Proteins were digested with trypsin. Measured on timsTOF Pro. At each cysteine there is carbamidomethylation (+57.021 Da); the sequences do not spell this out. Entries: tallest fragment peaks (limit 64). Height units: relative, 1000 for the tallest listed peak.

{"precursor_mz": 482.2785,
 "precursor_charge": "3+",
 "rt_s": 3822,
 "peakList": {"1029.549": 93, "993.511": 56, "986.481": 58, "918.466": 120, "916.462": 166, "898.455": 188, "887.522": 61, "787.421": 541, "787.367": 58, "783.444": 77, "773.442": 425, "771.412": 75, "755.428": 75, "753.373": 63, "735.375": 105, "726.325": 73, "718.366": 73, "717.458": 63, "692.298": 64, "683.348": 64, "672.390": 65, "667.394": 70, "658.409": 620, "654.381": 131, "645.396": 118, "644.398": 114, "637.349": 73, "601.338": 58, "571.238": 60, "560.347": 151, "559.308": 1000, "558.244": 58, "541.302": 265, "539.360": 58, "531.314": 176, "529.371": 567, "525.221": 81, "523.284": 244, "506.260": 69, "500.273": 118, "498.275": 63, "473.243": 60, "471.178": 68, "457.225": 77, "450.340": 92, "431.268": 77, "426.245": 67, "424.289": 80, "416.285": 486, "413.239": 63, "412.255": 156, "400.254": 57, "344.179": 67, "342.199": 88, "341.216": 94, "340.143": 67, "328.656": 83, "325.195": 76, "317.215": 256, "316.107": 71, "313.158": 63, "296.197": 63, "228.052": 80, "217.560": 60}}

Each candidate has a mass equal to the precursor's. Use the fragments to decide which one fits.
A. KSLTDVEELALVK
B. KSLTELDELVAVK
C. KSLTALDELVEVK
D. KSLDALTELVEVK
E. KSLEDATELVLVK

Best fit: B
Totals of matched b and y ions: 0 for A, 10 for B, 0 for C, 0 for D and 0 for E.

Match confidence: 99%
Fragment annotation:
b5: 559.31
y6: 658.41
y5: 529.37
b7: 787.42
y4: 416.29
y7: 773.44
b5-H2O: 541.30
y3: 317.22
b8-H2O: 898.46
a5: 531.31
b8: 916.46
b4-H2O: 412.26
b6-H2O: 654.38
a6: 644.40
b9: 1029.55
int(ELV): 342.20
y7-H2O: 755.43
int(LTE): 344.18
b6: 672.39
b4-NH3: 413.24